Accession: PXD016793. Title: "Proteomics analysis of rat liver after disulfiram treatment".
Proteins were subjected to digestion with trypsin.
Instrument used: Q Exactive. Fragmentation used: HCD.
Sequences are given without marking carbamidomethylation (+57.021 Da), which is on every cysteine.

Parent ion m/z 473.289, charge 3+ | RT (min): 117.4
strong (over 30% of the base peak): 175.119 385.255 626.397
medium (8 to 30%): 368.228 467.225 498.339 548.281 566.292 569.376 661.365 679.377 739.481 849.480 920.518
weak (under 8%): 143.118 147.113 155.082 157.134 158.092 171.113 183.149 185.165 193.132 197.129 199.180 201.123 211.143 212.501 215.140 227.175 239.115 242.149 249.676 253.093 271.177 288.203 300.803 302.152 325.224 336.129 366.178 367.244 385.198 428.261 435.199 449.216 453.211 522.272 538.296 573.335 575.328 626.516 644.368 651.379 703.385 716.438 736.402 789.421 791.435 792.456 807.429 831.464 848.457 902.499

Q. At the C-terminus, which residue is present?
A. Arginine [R].

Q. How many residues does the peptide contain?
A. 13 residues.

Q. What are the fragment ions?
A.
175.119: y1+ +R
288.203: y2+ +L
385.255: y3+ +P
193.132: y3++
498.339: y4+ +L
249.676: y4++
569.376: y5+ +A
626.397: y6+ +G
739.481: y7+ +L
366.178: b3+ +IDH
467.225: b4+ +T
566.292: b5+ +V
679.377: b6+ +L
792.456: b7+ +L
849.480: b8+ +G
920.518: b9+ +A
158.092: y1-NH3+
271.177: y2-NH3+
367.244: y3-H2O+
368.228: y3-NH3+
644.368: y12-NH3++
449.216: b4-H2O+
548.281: b5-H2O+
661.365: b6-H2O+
831.464: b8-H2O+
201.123: a2+
538.296: a5+
651.379: a6+
143.118: LG-CO internal
171.113: LG internal
183.149: LP-CO internal
199.180: LL-CO internal
211.143: LP internal
227.175: LL internal
239.115: HT internal
242.149: LGA internal
253.093: DH internal
453.211: DHTV internal

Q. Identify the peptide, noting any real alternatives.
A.
1. IDHTVLLGALPLR (0.99)

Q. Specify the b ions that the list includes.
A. b3, b4, b5, b6, b7, b8 and b9.

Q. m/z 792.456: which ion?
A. m/z 792.456 corresponds to b7+, i.e. the first 7 residues (IDHTVLL), charge 1+.

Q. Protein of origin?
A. Phosphatidylglycerophosphatase and protein-tyrosine phosphatase 1 (Ptpmt1, P0C089), residues 41 to 53.

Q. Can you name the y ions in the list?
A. y1, y2, y3, y4, y5, y6 and y7.